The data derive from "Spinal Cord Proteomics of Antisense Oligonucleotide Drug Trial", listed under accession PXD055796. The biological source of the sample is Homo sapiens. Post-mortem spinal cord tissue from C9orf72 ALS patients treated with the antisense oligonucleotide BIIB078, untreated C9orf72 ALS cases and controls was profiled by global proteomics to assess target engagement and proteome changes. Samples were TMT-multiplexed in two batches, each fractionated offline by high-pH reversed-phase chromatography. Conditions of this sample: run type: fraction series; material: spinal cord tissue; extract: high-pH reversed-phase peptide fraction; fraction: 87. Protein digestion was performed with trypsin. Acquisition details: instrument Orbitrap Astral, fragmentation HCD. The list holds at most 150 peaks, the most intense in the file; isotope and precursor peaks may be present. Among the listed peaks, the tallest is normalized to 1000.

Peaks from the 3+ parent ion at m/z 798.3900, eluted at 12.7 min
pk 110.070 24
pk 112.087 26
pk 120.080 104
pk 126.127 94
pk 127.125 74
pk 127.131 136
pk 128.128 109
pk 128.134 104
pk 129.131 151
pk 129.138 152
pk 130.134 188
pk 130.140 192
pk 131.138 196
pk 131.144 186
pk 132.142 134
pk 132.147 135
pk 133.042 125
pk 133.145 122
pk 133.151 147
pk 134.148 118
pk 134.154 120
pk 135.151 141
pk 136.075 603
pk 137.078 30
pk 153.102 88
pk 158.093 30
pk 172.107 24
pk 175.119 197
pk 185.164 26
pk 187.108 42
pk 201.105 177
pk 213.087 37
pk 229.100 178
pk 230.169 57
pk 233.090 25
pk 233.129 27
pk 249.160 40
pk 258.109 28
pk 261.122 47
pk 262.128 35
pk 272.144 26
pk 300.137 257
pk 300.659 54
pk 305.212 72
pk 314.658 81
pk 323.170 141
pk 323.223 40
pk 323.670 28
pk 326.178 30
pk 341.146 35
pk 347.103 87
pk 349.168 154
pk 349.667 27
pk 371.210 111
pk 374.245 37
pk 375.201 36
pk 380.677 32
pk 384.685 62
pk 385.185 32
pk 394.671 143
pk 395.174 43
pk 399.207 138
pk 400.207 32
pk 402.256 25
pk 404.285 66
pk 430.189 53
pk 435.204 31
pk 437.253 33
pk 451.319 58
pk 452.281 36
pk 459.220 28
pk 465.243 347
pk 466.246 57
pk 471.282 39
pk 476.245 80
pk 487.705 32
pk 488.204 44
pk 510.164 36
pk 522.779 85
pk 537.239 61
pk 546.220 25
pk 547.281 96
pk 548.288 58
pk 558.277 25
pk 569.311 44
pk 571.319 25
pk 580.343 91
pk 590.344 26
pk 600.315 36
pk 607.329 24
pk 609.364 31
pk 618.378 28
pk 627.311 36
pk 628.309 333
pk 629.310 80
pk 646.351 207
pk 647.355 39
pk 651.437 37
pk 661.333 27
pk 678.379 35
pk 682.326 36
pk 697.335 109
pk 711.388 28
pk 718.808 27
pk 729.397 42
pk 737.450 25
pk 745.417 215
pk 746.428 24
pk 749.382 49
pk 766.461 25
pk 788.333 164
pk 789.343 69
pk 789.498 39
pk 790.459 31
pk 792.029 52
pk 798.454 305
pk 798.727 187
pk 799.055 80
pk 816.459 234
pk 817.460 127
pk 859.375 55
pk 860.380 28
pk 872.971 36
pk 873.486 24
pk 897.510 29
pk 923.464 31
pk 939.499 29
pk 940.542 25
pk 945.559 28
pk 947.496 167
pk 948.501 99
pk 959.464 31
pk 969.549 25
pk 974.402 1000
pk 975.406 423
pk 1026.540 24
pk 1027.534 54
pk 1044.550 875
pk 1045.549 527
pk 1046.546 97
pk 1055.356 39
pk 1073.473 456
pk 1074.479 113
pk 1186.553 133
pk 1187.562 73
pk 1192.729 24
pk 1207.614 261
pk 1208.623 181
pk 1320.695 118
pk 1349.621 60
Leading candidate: [TMTpro]-C[Carbamidomethyl]YC[Carbamidomethyl]ADVIYPMAVVATAER (99%)
PTMs: a TMTpro tag on the N-terminus, carbamidomethylation on C1 and carbamidomethylation on C3; Chemical formula: C98[13C]7H166N24[15N]2O31S3; Theoretical neutral mass: 2392.1550 Da; Precursor mass error: -2.9 ppm; Protein: mRNA export factor RAE1 (RAE1, P78406); Protein positions: 173-190; Organism: Homo sapiens; Residues the ladder does not order: A16-E17
Ion assignments: y1 175.119, y3 375.201, y4 476.245, y5 547.281, y6 646.351, y7 745.417, y8 816.459, y9 947.496, y10 1044.550, y10²⁺ 522.779, y11 1207.614, y12 1320.695, b1 465.243, b2 628.309, b3 788.333, b4 859.375, b5 974.402, b6 1073.473, b7 1186.553, b8 1349.621, y1-NH3 158.093, y4-NH3 459.220, y10-H2O 1026.540, y10-NH3 1027.534, a1 437.253, a2 600.315, internal PM-CO 201.105, internal PM 229.100, internal YP-CO 233.129, internal YP 261.122, internal PMA 300.137, internal C[Carbamidomethyl]AD 347.103, internal PMAV 399.207, internal YC[Carbamidomethyl]AD 510.164, internal PMAVVA 569.311, Imm-R-NH3 112.087, Imm-C(cam) 133.042, Imm-Y 136.075, tag ion 305.212, reporter ion 126.127, reporter ion 127.125, reporter ion 127.131, reporter ion 128.128, reporter ion 128.134, reporter ion 129.131, reporter ion 129.138, reporter ion 130.134, reporter ion 130.140, reporter ion 131.138, reporter ion 131.144, reporter ion 132.142, reporter ion 132.147, reporter ion 133.145, reporter ion 133.151, reporter ion 134.148, reporter ion 134.154, reporter ion 135.151, Imm-Y 13C 137.078, internal PMAV 13C 400.207, b1 13C 466.246, y5 13C 548.288, b2 13C 629.310, y6 13C 647.355, b3 13C 789.343, y8 13C 817.460, b4 13C 860.380, y9 13C 948.501, b5 13C 975.406, y10 13C 1045.549, y10 13C2 1046.546, b6 13C 1074.479, b7 13C 1187.562, y11 13C 1208.623